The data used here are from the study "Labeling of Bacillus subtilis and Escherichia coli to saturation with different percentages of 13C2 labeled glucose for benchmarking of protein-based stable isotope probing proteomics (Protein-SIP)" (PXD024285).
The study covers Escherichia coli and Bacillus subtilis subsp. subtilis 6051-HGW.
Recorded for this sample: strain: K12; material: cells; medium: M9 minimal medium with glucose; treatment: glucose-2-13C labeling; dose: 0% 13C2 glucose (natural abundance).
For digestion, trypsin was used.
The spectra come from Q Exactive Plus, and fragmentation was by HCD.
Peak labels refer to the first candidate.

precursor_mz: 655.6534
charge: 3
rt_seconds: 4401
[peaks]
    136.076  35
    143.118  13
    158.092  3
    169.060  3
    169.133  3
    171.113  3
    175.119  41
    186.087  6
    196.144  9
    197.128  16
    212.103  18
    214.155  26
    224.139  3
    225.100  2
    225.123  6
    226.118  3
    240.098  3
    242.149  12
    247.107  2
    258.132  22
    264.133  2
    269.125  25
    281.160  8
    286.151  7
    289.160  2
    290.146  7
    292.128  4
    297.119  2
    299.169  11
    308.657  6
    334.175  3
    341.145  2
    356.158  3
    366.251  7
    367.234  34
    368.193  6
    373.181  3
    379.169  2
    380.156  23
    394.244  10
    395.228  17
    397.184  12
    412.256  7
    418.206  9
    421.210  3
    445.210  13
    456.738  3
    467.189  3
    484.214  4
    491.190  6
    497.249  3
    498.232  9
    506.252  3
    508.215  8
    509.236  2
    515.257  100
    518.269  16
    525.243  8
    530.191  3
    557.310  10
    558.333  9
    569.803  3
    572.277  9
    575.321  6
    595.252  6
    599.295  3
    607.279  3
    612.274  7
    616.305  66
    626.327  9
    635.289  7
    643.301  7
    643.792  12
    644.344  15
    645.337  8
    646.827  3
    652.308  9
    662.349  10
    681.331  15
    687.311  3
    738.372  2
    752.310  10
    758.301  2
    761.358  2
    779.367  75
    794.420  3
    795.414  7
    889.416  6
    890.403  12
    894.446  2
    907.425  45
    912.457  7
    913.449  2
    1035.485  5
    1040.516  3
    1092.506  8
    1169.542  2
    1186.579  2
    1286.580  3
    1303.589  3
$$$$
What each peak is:
136.08,immonium Y
143.12,internal-IG-CO
158.09,y1-NH3
171.11,internal-IG
175.12,y1
186.09,internal-GQ
212.10,internal-PN
214.16,a2
224.14,b2-H2O
225.12,b2-NH3
226.12,internal-PQ
242.15,b2
258.13,y4++
264.13,internal-QY-CO
269.13,internal-PNG
281.16,b3-H2O
290.15,y2
292.13,internal-QY
299.17,b3
308.66,y5++
334.18,internal-GIY
341.15,internal-PQD
356.16,internal-SPNG
394.24,b4-H2O
395.23,b4-NH3
397.18,internal-PNGQ
412.26,b4
418.21,y3
421.21,internal-GIYS
445.21,y7-H2O++
497.25,y4-H2O
498.23,y4-NH3
509.24,y8-H2O++
515.26,y4
525.24,internal-PNGQQ
557.31,b5-H2O
575.32,b5
616.31,y5
643.30,y11-H2O++
643.79,y11-NH3++
644.34,b6-H2O
652.31,y11++
662.35,b6
687.31,y12-NH3++
761.36,y6-H2O
779.37,y6
889.42,y7-H2O
890.40,y7-NH3
907.43,y7
912.46,b9-H2O
913.45,b9-NH3
1035.49,y8
1040.52,b10-H2O
1092.51,y9
1186.58,b11
1286.58,y11-NH3
1303.59,y11
Proposed peptide: QIGIYSPNGQQYTPQDR (prob. 99%)
Formula: C85H129N25O29
Calculated monoisotopic mass: 1963.9388 Da
Intensity explained: 73%
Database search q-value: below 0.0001
From protein: Pyruvate dehydrogenase E1 component (aceE, P0AFG9)
Position in protein: 535-551
Taxon: Escherichia coli
Neutral mass: 1963.938 Da
Order not shown by the fragments: Q1-I2, P7-N8